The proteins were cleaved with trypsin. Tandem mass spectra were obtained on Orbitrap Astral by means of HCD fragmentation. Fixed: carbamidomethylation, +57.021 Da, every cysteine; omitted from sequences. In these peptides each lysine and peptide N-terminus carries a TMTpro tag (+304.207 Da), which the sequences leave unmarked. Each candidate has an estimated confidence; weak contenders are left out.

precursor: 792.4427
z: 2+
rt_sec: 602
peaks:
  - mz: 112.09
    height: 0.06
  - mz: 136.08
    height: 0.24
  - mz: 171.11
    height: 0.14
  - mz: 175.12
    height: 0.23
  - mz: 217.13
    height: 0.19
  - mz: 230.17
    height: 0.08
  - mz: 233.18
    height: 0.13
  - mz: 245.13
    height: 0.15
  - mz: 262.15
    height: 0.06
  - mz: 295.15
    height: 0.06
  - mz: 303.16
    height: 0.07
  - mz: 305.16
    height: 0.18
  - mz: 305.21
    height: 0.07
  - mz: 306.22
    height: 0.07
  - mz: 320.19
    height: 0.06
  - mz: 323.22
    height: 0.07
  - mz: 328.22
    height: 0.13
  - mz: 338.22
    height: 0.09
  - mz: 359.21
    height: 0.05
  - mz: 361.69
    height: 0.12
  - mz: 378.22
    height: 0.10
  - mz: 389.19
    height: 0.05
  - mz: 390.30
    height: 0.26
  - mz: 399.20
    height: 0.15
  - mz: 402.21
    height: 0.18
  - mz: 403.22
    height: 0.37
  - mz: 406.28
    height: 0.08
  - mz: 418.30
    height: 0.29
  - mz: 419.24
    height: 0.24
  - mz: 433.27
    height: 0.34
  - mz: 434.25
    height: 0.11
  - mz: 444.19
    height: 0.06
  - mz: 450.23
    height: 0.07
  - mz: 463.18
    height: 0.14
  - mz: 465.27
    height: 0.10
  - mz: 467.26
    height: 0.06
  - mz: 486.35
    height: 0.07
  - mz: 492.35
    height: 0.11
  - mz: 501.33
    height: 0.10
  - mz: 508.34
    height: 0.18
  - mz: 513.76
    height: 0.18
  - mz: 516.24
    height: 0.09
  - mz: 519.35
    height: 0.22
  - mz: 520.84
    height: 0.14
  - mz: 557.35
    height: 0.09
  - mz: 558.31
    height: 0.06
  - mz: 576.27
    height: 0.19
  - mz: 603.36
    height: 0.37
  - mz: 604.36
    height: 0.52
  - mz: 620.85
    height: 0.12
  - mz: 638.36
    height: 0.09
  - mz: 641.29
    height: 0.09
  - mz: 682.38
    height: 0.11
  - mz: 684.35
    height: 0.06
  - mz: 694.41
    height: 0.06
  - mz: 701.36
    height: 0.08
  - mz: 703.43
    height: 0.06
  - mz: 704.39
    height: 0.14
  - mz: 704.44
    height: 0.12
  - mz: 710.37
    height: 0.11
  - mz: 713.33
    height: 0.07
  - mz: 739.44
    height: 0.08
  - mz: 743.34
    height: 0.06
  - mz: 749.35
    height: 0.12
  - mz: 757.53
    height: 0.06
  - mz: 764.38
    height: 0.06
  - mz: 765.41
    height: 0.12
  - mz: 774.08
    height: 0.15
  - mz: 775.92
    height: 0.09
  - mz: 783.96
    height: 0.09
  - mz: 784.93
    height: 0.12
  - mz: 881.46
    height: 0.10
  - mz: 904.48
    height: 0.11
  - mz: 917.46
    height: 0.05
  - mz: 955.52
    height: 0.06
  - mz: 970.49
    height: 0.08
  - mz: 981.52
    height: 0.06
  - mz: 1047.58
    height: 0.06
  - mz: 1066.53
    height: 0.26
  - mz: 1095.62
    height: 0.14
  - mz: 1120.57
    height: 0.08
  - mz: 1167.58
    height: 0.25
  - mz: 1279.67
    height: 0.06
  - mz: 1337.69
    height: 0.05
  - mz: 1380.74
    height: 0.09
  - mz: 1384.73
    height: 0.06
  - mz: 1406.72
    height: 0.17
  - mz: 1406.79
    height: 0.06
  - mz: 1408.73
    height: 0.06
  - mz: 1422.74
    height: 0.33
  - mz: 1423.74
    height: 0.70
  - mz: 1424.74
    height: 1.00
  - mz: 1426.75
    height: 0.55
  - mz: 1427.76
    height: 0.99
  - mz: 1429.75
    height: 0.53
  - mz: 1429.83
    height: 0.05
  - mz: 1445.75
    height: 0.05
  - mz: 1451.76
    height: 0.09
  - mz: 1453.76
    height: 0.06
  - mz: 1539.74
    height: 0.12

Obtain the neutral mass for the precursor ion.
The neutral mass is 1582.871 Da, from (m/z − 1.00728) × 2.

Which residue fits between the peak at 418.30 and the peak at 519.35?
Difference 101.05, in line with threonine (T) (residue mass 101.05).

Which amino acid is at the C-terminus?
It is arginine (R).

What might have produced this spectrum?
1. LTPSYDLAPFR (prob. 98%)

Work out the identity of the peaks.
175.12 -> y1+, 419.24 -> y3+, 603.36 -> y5+, 881.46 -> y7+, 418.30 -> b1+, 519.35 -> b2+, 703.43 -> b4+, 981.52 -> b6+, 305.16 -> y2-NH3+, 402.21 -> y3-NH3+, 701.36 -> y6-NH3+, 501.33 -> b2-H2O+, 390.30 -> a1+, 112.09 -> immonium R-NH3, 136.08 -> immonium Y, 305.21 -> intact tag

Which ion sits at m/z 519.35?
m/z 519.35 is labelled b2+, which refers to the first 2 residues (LT), charge 1+.

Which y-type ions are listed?
y1, y3, y5 and y7.